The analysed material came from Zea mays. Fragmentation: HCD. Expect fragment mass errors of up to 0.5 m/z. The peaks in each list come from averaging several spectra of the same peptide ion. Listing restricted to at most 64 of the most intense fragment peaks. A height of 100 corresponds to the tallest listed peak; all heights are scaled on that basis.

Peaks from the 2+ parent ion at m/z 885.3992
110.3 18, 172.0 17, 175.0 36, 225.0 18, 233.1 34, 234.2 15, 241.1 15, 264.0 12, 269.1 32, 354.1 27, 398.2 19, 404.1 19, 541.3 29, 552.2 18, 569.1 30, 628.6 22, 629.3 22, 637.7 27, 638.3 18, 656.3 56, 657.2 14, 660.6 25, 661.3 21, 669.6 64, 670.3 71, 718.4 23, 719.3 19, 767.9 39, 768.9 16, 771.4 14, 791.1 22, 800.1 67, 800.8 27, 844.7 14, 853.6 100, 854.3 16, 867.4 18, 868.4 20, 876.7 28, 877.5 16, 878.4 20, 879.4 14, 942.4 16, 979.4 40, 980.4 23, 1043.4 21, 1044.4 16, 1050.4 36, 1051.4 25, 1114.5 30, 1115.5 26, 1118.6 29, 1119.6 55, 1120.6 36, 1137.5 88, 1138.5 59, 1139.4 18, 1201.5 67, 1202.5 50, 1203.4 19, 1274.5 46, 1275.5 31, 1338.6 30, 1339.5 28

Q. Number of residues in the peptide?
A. 16 amino acid residues.

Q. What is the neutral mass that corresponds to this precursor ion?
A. The neutral mass is 1768.784 Da, from (m/z − 1.00728) × 2.

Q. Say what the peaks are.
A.
175.0,y1 +R
942.4,y8
1043.4,y9 +T
1114.5,y10 +A
1201.5,y11 +S
1338.6,y12 +H
800.1,y14++ +PY
172.0,b2 +GN
269.1,b3 +P
569.1,b5 +YH
656.3,b6 +S
552.2,b5-NH3
638.3,b6-H2O
241.1,a3
404.1,a4
541.3,a5
876.7,precursor-H2O++
657.2,b6 isotope
1044.4,y9 isotope
1115.5,y10 isotope
1202.5,y11 isotope
1339.5,y12 isotope

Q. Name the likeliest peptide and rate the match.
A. {"GNPYHSATSGEM[Oxidation]AIYR": "very high, 99%"}

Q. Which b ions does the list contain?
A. b2, b3, b5 and b6.

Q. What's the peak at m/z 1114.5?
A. The peak at m/z 1114.5 is assigned to y10, which represents the last 10 residues (ATSGEMAIYR), charge 1+.